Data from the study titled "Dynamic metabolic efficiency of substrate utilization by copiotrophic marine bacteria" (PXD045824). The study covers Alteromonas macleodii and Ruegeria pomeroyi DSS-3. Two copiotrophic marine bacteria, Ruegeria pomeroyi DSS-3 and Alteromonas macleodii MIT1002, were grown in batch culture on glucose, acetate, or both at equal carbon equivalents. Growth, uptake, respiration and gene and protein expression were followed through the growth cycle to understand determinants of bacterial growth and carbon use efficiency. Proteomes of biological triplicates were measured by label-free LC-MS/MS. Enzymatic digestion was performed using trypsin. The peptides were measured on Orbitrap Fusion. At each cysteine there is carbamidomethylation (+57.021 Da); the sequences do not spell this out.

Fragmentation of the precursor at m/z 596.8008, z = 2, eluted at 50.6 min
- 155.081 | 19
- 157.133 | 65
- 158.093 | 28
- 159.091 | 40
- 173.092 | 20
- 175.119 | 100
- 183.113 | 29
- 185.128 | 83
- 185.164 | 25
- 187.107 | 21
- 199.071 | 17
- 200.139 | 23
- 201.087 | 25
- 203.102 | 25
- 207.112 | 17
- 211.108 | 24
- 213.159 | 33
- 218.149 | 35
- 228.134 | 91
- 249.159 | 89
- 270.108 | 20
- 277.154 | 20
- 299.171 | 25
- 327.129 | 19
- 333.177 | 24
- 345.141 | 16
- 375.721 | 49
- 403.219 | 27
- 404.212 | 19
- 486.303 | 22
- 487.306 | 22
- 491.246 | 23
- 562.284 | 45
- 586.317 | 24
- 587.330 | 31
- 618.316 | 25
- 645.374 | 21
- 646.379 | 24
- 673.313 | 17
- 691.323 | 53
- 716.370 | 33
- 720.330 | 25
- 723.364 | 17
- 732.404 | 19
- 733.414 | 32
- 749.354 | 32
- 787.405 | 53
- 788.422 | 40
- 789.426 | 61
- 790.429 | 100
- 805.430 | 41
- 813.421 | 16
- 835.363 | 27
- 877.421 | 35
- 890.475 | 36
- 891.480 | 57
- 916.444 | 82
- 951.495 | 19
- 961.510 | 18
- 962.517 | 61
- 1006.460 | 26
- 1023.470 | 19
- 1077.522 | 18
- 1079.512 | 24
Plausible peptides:
- LYEAENGQIR [99%]
Monoisotopic mass: 1191.5884 Da
Explained intensity: 23%
Backbone bonds with an ion: 7 of 9
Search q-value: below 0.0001
Source protein: ABC transporter, transmembrane ATP-binding protein (SPO0028, Q5LWH3)
Protein positions: 408-417
Measured neutral mass: 1191.587 Da
Fragment annotation: {"175.119": "y1", "587.330": "y5", "716.370": "y6", "787.405": "y7", "916.444": "y8", "1079.512": "y9", "277.154": "b2", "720.330": "b6", "158.093": "y1-NH3", "249.159": "a2", "299.171": "int. GQI"}